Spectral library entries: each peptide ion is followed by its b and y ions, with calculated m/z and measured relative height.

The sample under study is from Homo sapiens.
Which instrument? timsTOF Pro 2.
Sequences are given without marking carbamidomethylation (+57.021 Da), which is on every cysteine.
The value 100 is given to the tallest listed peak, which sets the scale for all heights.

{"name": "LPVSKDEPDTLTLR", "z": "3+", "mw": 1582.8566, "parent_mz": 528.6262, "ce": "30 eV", "x": [288.203, 389.251, 502.335, 525.340, 530.269, 594.317, 603.382, 637.833, 640.366, 687.367, 718.409, 735.894, 769.409, 815.462, 944.505, 1059.532, 1274.659, 1373.727], "y": [15, 16, 15, 20, 28, 8, 28, 100, 12, 23, 15, 50, 15, 2, 21, 11, 18, 17], "assignment": ["y2", "y3", "y4", "b5", "y9++", "y10++", "y5", "y11++", "b6", "y12++", "y6", "y13++", "b7", "y7", "y8", "y9", "y11", "y12"]}

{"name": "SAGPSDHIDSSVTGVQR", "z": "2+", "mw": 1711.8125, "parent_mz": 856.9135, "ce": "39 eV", "x": [459.267, 560.315, 652.269, 659.383, 765.353, 833.448, 880.380, 948.474, 1061.559, 1198.617], "y": [75, 53, 65, 100, 43, 59, 40, 66, 45, 46], "assignment": ["y4", "y5", "b7", "y6", "b8", "y8", "b9", "y9", "y10", "y11"]}

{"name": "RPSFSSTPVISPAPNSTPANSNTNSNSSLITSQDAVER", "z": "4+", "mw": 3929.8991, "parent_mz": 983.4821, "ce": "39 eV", "x": [430.717, 536.793, 580.309, 717.353, 804.385, 863.942, 905.432, 959.495, 1018.516, 1072.579, 1131.600, 1302.610], "y": [100, 52, 89, 33, 100, 94, 43, 57, 74, 36, 47, 78], "assignment": ["b8++", "b10++", "b11++", "y6", "y7", "b17++", "y8", "b9", "y9", "b10", "y10", "y25++"]}

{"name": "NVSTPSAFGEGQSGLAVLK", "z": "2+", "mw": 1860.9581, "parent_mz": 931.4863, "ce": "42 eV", "x": [301.151, 359.265, 861.410, 990.453, 1058.584, 1432.670], "y": [54, 53, 37, 21, 100, 58], "assignment": ["b3", "y3", "b9", "b10", "y11", "b15"]}

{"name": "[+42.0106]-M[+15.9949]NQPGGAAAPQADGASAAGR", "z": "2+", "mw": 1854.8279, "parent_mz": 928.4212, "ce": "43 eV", "x": [232.140, 303.178, 304.096, 374.215, 432.155, 461.247, 586.229, 589.305, 643.250, 704.332, 714.288, 785.325, 856.362, 1000.481, 1071.518, 1142.555, 1213.592, 1267.537, 1270.613, 1424.688], "y": [64, 43, 52, 38, 100, 74, 41, 52, 36, 4, 45, 67, 33, 58, 25, 27, 43, 29, 23, 13], "assignment": ["y2", "y3", "b2", "y4", "b3", "y5", "b5", "y7", "b6", "y8", "b7", "b8", "b9", "y11", "y12", "y13", "y14", "b13", "y15", "y17"]}